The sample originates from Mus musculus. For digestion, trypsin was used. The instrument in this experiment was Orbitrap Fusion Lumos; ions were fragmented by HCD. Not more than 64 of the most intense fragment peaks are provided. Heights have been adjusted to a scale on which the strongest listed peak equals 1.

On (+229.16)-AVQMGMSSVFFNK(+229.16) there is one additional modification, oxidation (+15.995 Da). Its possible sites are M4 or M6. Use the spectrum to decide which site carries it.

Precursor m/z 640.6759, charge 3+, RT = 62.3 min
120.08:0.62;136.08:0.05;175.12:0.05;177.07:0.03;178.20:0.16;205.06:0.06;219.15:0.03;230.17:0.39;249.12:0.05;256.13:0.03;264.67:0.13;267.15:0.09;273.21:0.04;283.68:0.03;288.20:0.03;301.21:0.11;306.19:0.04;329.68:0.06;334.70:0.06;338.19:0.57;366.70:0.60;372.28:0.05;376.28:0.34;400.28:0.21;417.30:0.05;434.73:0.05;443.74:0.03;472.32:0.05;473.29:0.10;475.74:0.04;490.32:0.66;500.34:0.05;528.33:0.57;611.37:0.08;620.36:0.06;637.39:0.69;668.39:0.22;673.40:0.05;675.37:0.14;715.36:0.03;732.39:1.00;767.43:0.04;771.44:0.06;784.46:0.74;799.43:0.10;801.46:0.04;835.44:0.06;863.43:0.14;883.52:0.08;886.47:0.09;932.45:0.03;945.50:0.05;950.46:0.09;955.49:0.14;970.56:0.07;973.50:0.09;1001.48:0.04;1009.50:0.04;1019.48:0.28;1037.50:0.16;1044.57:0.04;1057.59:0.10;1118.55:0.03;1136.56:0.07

b4 at 675.37 and b5 at 732.39 can be matched with the modification on M4, but not with it on M6. The modification is located at M4, i.e. (+229.16)-AVQM(+15.99)GMSSVFFNK(+229.16).

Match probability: 99%
Identified fragments:
* 120.08 = Imm-F
* 177.07 = int M(+15.99)G-CO
* 205.06 = int M(+15.99)G
* 230.17 = cleaved tag
* 273.21 = a1
* 301.21 = b1
* 372.28 = a2
* 376.28 = y1
* 400.28 = b2
* 473.29 = y2-NH3
* 490.32 = y2
* 500.34 = a3
* 528.33 = b3
* 611.37 = b4-CH4SO
* 620.36 = y3-NH3
* 637.39 = y3
* 668.39 = b5-CH4SO
* 675.37 = b4
* 715.36 = b5-NH3
* 732.39 = b5
* 767.43 = y4-NH3
* 784.46 = y4
* 799.43 = b6-CH4SO
* 835.44 = a6
* 863.43 = b6
* 883.52 = y5
* 886.47 = b7-CH4SO
* 932.45 = b7-H2O
* 950.46 = b7
* 970.56 = y6
* 973.50 = b8-CH4SO
* 1009.50 = a8
* 1019.48 = b8-H2O
* 1037.50 = b8
* 1057.59 = y7
* 1118.55 = b9-H2O
* 1136.56 = b9